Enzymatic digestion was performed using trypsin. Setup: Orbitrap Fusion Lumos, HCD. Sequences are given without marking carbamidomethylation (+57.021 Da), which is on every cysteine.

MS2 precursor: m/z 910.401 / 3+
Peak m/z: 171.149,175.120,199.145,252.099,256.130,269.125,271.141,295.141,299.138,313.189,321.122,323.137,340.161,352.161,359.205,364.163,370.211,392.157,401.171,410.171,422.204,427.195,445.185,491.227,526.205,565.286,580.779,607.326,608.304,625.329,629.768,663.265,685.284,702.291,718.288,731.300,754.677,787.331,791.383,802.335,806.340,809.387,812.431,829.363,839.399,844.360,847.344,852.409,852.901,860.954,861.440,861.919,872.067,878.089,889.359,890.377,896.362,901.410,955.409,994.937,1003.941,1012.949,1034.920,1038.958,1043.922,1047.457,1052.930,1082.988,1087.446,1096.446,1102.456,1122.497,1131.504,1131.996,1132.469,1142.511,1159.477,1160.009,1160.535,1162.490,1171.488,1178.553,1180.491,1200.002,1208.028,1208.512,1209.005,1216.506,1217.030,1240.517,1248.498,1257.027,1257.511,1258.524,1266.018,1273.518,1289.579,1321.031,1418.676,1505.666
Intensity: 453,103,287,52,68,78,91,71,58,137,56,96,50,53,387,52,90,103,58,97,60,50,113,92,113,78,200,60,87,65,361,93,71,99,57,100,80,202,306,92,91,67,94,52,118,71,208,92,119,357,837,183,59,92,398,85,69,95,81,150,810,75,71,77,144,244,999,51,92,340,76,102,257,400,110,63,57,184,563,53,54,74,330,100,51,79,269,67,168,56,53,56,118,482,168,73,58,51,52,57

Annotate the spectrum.
171.149 -> a2, 175.120 -> y1, 199.145 -> b2, 256.130 -> internal PAS, 269.125 -> internal NGP, 271.141 -> internal VNG, 313.189 -> b3, 340.161 -> internal NGPA, 359.205 -> y3, 364.163 -> internal PEH, 370.211 -> b4, 401.171 -> internal SPSE, 445.185 -> y7^2, 526.205 -> y4, 565.286 -> y5-H3PO4, 580.779 -> y11-H3PO4^2, 607.326 -> b7-H2O, 608.304 -> b7-NH3, 625.329 -> b7, 629.768 -> y11^2, 663.265 -> y5, 685.284 -> y12-H2O^2, 791.383 -> y7-H3PO4, 802.335 -> y14^2, 806.340 -> y23^3, 889.359 -> y7, 896.362 -> y16^2, 955.409 -> y18-H3PO4^2, 1003.941 -> y19-H3PO4^2, 1043.922 -> y19-H2O^2, 1047.457 -> y20-H3PO4^2, 1052.930 -> y19^2, 1082.988 -> y21-H3PO4^2, 1087.446 -> y20-H2O^2, 1096.446 -> y20^2, 1131.504 -> y22-H3PO4^2, 1160.009 -> y23-H3PO4^2, 1160.535 -> y11-H3PO4, 1171.488 -> y22-H2O^2, 1180.491 -> y22^2, 1200.002 -> y23-H2O^2, 1209.005 -> y23^2, 1217.030 -> y24-H3PO4^2, 1240.517 -> y11-H2O, 1257.027 -> y24-H2O^2, 1257.511 -> y24-NH3^2, 1258.524 -> y11, 1266.018 -> y24^2, 1289.579 -> y12-H3PO4, 1505.666 -> y14-H3PO4

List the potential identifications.
VVNGPASPSESTSEEPGSQPEHS(+79.97)PSR (98%)